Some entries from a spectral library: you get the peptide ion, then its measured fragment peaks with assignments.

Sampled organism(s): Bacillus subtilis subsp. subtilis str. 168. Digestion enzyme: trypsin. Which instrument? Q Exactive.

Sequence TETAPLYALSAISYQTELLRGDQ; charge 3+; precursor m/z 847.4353
101.071=26 [immonium Q]
120.081=45
125.455=8
129.103=9
130.050=20 [y1-NH3]
136.076=100 [immonium Y]
143.118=13
147.076=70 [y1]
155.475=8
183.150=18 [internal PL-CO]
185.165=15
201.124=15 [internal LS]
203.103=70 [a2]
211.145=22 [internal PL]
212.103=8
219.113=35
223.109=22 [internal SY-CO]
224.042=17
228.135=16
231.098=87 [b2]
251.103=9 [internal SY]
254.150=10
262.760=9
292.129=17 [internal YQ]
314.136=36 [b3-H2O]
318.181=30
319.126=14 [y3]
332.144=38 [b3]
374.210=18
385.170=33 [b4-H2O]
388.688=8
403.182=15 [b4]
445.242=22 [internal APLY]
475.226=44 [y4]
506.264=14
515.268=12
588.307=33 [y5]
698.387=18
701.391=39 [y6]
758.378=11 [b7-H2O]
812.424=14 [y7-H2O]
830.430=28 [y7]
899.455=10
931.485=82 [y8]
991.498=11
1017.537=10
1042.519=15 [y9-NH3]
1059.538=50 [y9]
1092.534=23
1222.607=38 [y10]
1262.642=55
1309.631=92 [y11]
1375.721=16
1422.719=23 [y12]
1580.763=11 [y14]
2514.890=9
Match probability: 99%